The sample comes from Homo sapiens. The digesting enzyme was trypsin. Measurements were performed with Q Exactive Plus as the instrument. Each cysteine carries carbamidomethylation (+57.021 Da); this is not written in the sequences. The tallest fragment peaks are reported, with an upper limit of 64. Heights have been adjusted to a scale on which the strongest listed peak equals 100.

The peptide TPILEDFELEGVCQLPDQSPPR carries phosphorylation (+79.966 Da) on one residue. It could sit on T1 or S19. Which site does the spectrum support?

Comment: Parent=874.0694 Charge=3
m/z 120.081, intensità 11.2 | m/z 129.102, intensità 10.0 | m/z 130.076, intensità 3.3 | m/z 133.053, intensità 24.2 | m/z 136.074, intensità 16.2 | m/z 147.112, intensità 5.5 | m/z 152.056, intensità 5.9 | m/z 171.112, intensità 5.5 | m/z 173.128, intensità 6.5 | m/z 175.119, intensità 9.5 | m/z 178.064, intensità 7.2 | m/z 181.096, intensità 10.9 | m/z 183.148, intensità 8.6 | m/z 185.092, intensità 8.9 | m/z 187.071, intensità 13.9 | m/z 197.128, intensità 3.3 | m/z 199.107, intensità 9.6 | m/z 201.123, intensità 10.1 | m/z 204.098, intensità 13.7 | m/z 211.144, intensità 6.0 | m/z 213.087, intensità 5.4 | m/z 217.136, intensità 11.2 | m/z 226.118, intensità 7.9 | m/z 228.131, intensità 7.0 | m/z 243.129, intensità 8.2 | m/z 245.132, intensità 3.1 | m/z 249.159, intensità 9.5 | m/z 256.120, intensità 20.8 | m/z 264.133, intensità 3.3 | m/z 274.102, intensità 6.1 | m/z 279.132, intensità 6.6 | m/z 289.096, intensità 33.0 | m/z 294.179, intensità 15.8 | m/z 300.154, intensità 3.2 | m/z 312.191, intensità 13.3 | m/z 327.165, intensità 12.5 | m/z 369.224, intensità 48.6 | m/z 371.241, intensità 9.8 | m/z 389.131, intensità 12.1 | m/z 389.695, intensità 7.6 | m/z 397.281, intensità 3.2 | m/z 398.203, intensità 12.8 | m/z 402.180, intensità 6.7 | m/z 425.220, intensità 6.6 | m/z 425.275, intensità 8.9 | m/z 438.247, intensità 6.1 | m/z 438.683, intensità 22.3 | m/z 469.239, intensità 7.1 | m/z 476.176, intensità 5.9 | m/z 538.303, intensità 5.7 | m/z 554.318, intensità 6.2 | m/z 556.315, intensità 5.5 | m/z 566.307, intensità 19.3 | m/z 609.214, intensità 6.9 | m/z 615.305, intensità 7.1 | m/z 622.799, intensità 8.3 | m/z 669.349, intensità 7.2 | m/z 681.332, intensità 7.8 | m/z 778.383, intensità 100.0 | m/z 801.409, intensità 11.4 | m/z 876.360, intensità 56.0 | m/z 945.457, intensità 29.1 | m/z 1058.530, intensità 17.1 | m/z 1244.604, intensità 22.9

The site of modification is S19; the peptide is TPILEDFELEGVCQLPDQS(+79.97)PPR. Fits S19, not T1: y7+ at 876.360, b8+ at 945.457 and b11+ at 1244.604.

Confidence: 99%
Fragment ions:
immonium F 120.08
a2+ 171.11
y1+ 175.12
b2-H2O+ 181.10
internal-PI-CO 183.15
internal-PD-CO 185.09
internal-EG 187.07
b2+ 199.11
internal-PI 211.14
internal-PD 213.09
internal-CQ 289.10
b3-H2O+ 294.18
internal-LEG 300.15
b3+ 312.19
y3+ 369.22
y7-H3PO4++ 389.70
a4+ 397.28
internal-CQL 402.18
b4+ 425.28
y4-H3PO4+ 438.25
y7++ 438.68
b5+ 554.32
y5-H3PO4+ 566.31
b6+ 669.35
y6-H3PO4+ 681.33
y7-H3PO4+ 778.38
y7+ 876.36
b8+ 945.46
b9+ 1058.53
b11+ 1244.60